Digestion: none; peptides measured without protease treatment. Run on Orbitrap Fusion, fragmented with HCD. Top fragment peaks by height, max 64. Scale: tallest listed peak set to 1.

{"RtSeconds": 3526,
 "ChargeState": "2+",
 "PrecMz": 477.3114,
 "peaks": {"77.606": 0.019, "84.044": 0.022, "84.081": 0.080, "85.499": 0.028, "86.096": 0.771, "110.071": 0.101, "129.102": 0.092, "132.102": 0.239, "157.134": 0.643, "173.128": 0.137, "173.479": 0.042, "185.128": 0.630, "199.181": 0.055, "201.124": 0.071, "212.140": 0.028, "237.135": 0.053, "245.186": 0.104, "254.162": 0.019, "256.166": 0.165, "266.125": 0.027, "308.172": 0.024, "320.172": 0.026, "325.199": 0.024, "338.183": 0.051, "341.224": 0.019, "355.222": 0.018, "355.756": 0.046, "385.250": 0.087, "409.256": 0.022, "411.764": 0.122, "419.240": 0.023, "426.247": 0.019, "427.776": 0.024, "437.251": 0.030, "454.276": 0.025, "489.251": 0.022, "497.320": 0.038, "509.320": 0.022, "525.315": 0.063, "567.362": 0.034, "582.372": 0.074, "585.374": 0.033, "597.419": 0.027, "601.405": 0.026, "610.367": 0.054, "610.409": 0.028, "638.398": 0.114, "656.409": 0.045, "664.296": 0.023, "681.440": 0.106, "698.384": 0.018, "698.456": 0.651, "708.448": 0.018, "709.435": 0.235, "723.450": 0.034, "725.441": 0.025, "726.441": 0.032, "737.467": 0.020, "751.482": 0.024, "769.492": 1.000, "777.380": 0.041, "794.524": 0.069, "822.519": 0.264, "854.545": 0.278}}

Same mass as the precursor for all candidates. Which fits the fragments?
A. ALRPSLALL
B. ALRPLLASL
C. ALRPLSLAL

It's A: ALRPSLALL.

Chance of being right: 0.98
Peak assignments: {"86.096": "imm L/I", "132.102": "y1", "157.134": "a2", "173.128": "int SL-CO", "185.128": "b2", "201.124": "int SL", "245.186": "y2", "254.162": "int RP", "355.222": "b7²⁺", "385.250": "y7²⁺", "411.764": "b8²⁺", "454.276": "int LRPS", "497.320": "a5", "525.315": "b5", "638.398": "b6", "681.440": "a7", "709.435": "b7", "751.482": "y7-H2O", "769.492": "y7", "794.524": "a8", "822.519": "b8"}